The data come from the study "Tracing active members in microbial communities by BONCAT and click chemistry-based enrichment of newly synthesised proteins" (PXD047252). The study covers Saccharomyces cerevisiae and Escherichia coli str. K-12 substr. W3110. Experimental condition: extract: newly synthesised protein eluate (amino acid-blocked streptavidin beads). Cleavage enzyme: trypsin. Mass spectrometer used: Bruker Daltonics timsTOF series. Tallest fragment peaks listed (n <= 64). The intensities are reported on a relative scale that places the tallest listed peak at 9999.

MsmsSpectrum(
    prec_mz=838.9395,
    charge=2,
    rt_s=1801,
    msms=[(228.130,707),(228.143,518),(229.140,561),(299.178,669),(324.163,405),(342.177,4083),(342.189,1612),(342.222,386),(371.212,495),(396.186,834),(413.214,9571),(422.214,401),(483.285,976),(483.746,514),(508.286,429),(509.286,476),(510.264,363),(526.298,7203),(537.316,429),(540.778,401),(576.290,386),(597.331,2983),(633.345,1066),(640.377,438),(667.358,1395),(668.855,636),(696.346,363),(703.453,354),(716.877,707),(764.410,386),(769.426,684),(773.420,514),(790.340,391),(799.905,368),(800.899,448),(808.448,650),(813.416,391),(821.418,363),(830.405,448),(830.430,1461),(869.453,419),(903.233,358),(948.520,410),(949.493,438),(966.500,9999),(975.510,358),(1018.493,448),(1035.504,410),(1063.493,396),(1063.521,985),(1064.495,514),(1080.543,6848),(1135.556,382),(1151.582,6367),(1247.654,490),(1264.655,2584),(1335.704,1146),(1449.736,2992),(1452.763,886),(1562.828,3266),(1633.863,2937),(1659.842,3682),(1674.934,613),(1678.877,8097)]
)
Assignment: [+43.0058]-AINALANPTTNSYKR
ID confidence: fairly high, 90%
Mods: carbamylation on the N-terminus
Molecular formula: C71H117N23O24
Theoretical neutral mass: 1675.8642 Da
Precursor mass error: +0.2 ppm
Share of listed intensity explained: 66%
Bonds covered: 9 of 14
Protein match: Glutamine synthetase (glnA, P0A9C7)
Residues: 308-322
Species: Escherichia coli
Residues the ladder does not order: N11-R15
Fragment annotation: 228.130 [b2], 324.163 [b3-18], 342.177 [b3], 396.186 [b4-17], 413.214 [b4], 483.746 [y8^2], 508.286 [b5-18], 526.298 [b5], 540.778 [y9^2], 576.290 [y10^2], 597.331 [b6], 667.358 [y5], 773.420 [y14-17^2], 830.430 [precursor-17^2], 869.453 [y7], 966.500 [y8], 1063.521 [y9-17], 1080.543 [y9], 1151.582 [y10], 1247.654 [y11-17], 1264.655 [y11], 1335.704 [y12], 1449.736 [y13], 1562.828 [y14]